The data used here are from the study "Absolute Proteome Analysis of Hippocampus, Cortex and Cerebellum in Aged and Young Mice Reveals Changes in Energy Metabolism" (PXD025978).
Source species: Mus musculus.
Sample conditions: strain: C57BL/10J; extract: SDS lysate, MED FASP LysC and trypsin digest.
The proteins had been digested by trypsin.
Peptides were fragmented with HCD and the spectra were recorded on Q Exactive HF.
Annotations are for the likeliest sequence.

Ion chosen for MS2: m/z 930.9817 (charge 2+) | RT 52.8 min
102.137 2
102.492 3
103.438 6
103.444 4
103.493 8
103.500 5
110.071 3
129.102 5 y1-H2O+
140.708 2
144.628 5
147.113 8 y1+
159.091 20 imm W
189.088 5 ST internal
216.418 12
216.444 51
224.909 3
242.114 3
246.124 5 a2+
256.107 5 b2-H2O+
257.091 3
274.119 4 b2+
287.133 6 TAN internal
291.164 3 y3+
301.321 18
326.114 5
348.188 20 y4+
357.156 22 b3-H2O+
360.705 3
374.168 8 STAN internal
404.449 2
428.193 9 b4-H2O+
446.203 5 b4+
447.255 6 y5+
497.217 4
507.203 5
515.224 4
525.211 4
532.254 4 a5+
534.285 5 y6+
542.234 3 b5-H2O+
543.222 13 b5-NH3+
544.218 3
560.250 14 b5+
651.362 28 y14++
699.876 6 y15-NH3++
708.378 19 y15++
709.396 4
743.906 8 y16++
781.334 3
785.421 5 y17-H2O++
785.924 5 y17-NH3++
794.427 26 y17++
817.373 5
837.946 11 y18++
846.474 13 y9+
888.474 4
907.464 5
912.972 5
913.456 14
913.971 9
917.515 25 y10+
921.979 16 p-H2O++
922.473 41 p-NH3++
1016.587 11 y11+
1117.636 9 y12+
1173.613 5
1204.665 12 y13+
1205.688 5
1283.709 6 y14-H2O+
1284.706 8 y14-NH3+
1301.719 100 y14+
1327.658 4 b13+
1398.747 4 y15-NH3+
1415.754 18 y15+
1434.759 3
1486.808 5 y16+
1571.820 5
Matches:
- WSTANPSTVAGRVSVGGSK (high, 99%)
Formula: C79H129N25O27 | Precursor error: -0.1 ppm | Share of listed intensity explained: 71% | Backbone bonds with an ion: 15 of 18 | From protein: CLIP-associating protein 2 (Clasp2, Q8BRT1) | Location: 345-363 | Taxon: Mus musculus | Stretches of unproven order: G11-V13, G17-S18